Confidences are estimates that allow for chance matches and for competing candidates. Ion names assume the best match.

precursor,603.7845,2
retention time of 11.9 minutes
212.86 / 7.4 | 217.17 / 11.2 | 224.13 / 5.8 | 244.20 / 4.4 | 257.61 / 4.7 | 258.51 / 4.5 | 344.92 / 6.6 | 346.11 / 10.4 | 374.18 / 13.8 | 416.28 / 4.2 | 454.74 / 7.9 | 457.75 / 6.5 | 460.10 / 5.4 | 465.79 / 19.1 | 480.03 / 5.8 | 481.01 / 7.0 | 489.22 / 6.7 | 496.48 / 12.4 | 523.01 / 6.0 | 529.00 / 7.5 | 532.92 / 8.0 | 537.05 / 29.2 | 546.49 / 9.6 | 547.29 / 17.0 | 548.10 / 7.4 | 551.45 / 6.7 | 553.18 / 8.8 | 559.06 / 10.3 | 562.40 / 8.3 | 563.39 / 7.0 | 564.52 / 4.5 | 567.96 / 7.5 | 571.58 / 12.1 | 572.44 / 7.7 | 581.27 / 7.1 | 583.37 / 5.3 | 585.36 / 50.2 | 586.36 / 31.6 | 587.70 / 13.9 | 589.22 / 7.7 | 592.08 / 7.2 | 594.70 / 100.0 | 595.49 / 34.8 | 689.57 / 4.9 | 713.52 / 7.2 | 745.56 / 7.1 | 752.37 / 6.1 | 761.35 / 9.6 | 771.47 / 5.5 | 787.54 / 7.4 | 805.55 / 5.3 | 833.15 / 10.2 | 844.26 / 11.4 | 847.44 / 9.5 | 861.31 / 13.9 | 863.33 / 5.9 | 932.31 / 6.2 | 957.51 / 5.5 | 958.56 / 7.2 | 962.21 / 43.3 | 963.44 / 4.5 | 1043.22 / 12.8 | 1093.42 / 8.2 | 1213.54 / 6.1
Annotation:
ion	m/z
y3 +AQK	346.11
y7	847.44
y8 +D	962.21
y9 +M	1093.42
y9++	547.29
b7	861.31
b8 +A	932.31
y4-NH3	460.10
b7-NH3	844.26
a2	217.17
prec-H2O++	594.70
Likeliest peptide: IMDNQQMAQK
Chance of being right: 99%
Molecular formula: C48H83N15O17S2 | Monoisotopic mass: 1205.5533 Da | Precursor mass error: +1.0 ppm | Share of listed intensity explained: 31% | Cleavages seen: 5 of 9 | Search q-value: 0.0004 | Source protein: ABC transporter substrate-binding protein (CPZ25_006065, A0A4P9C689) | Location: 277-286 | Organism: Eubacterium maltosivorans | Precursor neutral mass: 1205.554 Da | Residues whose order the peaks leave open: N4-M7, Q9-K10

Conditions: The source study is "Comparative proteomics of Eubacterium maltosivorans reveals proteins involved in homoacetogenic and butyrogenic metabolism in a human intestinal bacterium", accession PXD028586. The sample was prepared from Eubacterium maltosivorans. Sample details: material: cells; time: late exponential phase. The digest was prepared with trypsin. For these measurements the instrument was LTQ Orbitrap and fragmentation was done by CID. Expect fragment mass errors of up to 0.5 m/z.